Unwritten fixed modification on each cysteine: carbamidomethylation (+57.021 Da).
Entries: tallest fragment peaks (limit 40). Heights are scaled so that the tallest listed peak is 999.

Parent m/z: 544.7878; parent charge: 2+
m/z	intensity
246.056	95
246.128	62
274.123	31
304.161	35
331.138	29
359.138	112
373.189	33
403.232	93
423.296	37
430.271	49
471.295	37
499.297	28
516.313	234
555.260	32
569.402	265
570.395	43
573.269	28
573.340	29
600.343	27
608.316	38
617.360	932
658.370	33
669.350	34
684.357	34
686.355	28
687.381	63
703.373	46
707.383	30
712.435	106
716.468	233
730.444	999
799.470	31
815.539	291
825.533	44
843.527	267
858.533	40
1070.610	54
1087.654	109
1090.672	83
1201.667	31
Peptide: (+27.99)-GCILTLVER (confidence 85%)
Modifications: formylation on the N-terminus | Formula: C46H81N13O15S | Share of listed intensity explained: 63% | Backbone bonds with an ion: 6 of 8 | Protein match: Eukaryotic translation initiation factor 3 subunit C (Eif3c, Q8R1B4) | Protein's organism: Mus musculus | Observed mass: 1087.561 Da
Matched peaks:
m/z 304.161: y2
m/z 403.232: y3
m/z 516.313: y4
m/z 617.360: y5
m/z 730.444: y6
m/z 843.527: y7
m/z 246.056: b2
m/z 359.138: b3
m/z 573.269: b5
m/z 686.355: b6
m/z 712.435: y6-H2O
m/z 555.260: b5-H2O
m/z 246.128: int(CI-CO)
m/z 274.123: int(CI)

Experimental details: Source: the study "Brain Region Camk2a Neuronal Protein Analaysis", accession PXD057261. Species: Mus musculus. Sample conditions: extract: BONCAT-labelled protein enrichment (DBCO beads). Digestion was done with trypsin. Data were collected on timsTOF Pro.